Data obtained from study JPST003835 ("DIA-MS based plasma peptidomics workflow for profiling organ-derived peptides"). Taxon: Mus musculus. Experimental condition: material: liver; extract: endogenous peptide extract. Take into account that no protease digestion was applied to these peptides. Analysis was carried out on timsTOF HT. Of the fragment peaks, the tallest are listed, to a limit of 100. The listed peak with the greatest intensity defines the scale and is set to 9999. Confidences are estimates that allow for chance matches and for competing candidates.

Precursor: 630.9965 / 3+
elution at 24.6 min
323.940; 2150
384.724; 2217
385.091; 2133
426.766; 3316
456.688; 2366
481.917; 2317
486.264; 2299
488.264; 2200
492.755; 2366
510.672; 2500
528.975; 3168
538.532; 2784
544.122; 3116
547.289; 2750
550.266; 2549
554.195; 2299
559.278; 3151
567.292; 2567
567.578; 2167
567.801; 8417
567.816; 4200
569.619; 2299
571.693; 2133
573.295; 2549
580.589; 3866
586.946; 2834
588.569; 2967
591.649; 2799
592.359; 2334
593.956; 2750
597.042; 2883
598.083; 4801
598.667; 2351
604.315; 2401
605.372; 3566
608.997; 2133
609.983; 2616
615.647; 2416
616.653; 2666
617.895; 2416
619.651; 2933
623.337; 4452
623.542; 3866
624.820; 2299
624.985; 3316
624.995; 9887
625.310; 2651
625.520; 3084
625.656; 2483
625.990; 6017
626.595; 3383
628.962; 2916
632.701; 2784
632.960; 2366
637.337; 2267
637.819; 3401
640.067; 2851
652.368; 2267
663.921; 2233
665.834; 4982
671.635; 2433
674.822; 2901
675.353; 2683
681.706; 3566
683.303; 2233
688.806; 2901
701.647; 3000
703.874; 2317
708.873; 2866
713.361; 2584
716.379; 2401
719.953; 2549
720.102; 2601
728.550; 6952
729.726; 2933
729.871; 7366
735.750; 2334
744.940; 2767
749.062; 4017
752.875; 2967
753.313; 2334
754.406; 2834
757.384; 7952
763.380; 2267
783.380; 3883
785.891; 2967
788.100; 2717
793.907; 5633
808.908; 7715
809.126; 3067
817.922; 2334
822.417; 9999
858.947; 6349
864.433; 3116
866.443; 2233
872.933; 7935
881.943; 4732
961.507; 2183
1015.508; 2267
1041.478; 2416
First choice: SGILDRDTMRELAQGTK (firm)
Elemental formula: C77H135N25O28S; Calculated mass: 1889.9629 Da; Error: +2.5 ppm; Intensity explained: 25%; Bonds covered: 9 of 16; Taxon: Mus musculus
Assignments: 822.417 -> b15(2+); 624.995 -> prec-18(3+); 567.801 -> y10(2+); 757.384 -> b7; 872.933 -> b16(2+); 808.908 -> y14-17(2+); 729.871 -> b13(2+); 793.907 -> b14(2+); 637.819 -> b11(2+); 559.278 -> y10-17(2+); 864.433 -> b16-17(2+); 625.310 -> y11(2+); 573.295 -> b10(2+); 486.264 -> b5